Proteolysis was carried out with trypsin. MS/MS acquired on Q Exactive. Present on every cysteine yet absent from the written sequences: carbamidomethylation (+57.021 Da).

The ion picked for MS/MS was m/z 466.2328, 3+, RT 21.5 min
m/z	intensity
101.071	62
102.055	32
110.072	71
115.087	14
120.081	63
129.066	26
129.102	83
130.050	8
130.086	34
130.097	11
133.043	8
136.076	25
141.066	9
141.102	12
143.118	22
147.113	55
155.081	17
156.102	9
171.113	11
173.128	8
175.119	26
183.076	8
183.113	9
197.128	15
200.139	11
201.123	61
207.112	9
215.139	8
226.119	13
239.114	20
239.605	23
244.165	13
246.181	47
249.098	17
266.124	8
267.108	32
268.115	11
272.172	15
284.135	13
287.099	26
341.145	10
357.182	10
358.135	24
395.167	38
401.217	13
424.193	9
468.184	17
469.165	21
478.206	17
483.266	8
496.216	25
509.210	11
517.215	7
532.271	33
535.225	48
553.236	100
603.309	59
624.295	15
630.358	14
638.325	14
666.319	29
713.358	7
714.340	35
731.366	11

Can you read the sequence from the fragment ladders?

Precursor (3+) at m/z 466.2328: neutral mass 1395.677 Da.

y series from the C-terminal end, starting value H2O + H+ (19.018):
y1 147.113: +128.095 = K
y2 246.181: +99.068 = V
y? 532.271: +286.090 = residues not identified by this step
y? 603.309: +71.038 = A
y? 731.366: +128.057 = Q
From the final y ion to the full peptide (MH+): 665.32 = residues not identified by this step

The b series goes from the N-terminus, and its starting value is a proton (1.007):
b1 130.050: +129.043 = maybe E
b2 267.108: +137.058 = H
b3 395.167: +128.059 = Q
b4 496.216: +101.049 = T
b5 553.236: +57.020 = G
b6 666.319: +113.083 = L/I

That gives [129.043 Da]HQTGLQA[286.090 Da]VK; these steps do not settle the rest. Read L as L or I.

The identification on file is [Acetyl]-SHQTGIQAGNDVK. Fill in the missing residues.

Gap 129.043 -> [Acetyl]-S (129.043)
Gap 286.090 -> GND (286.091)
Total: 1395.674 Da calculated, 1395.677 Da from the precursor.

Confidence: secure
Ions assigned: [(101.071, "imm(Q)"), (102.055, "a1"), (110.072, "imm(H)"), (129.066, "internal AG"), (129.102, "y1-H2O"), (130.050, "b1"), (130.086, "y1-NH3"), (143.118, "internal GI-CO"), (147.113, "y1"), (171.113, "internal GI"), (239.114, "a2"), (239.605, "b4-H2O 2+"), (246.181, "y2"), (249.098, "b2-H2O"), (266.124, "internal HQ"), (267.108, "b2"), (268.115, "b5-H2O 2+"), (287.099, "internal GND"), (357.182, "y7-H2O 2+"), (358.135, "internal AGND"), (395.167, "b3"), (424.193, "internal HQTG"), (478.206, "b4-H2O"), (496.216, "b4"), (532.271, "y5"), (535.225, "b5-H2O"), (553.236, "b5"), (603.309, "y6"), (638.325, "a6"), (666.319, "b6"), (713.358, "y7-H2O"), (714.340, "y7-NH3"), (731.366, "y7")]